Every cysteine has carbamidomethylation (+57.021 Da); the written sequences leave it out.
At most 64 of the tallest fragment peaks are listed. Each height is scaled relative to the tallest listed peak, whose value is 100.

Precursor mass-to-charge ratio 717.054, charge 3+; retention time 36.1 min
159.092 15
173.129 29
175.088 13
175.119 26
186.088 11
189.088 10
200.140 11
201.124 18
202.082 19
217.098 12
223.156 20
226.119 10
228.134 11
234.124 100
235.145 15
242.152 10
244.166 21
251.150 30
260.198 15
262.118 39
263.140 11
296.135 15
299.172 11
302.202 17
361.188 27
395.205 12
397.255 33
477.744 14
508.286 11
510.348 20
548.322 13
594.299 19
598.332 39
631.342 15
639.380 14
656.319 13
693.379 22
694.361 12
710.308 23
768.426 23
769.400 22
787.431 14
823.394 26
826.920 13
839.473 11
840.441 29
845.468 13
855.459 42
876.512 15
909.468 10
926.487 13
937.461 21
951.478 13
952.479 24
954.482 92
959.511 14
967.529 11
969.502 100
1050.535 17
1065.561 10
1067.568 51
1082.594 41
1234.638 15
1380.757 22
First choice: NFVASHIANILNSEELHIK
Confidence in the match: secure
Mods: none | Elemental formula: C96H153N27O29 | Matched intensity: 68% | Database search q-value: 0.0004 | Neutral mass: 2148.140 Da
Annotated peaks: 186.088 [internal AN]; 200.140 [internal NI-CO]; 202.082 [internal NS]; 223.156 [internal HI-CO]; 228.134 [internal NI]; 234.124 [a2]; 251.150 [internal HI]; 260.198 [y2]; 262.118 [b2]; 296.135 [internal ASH]; 299.172 [internal IAN]; 361.188 [b3]; 395.205 [internal VASH]; 397.255 [y3]; 477.744 [b9++]; 510.348 [y4]; 598.332 [y10++]; 639.380 [y5]; 656.319 [b6]; 768.426 [y6]; 769.400 [b7]; 840.441 [b8]; 855.459 [y7]; 926.487 [a9]; 937.461 [b9-NH3]; 951.478 [y8-H2O]; 952.479 [y8-NH3]; 954.482 [b9]; 969.502 [y8]; 1050.535 [b10-NH3]; 1065.561 [y9-NH3]; 1067.568 [b10]; 1082.594 [y9]; 1380.757 [y12]

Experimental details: Taxon: Ursus arctos arctos. Sample conditions: material: blood plasma (EDTA); extract: 50K MWCO filter permeate. For digestion, trypsin was used. Instrument = Q Exactive HF; fragmentation = HCD.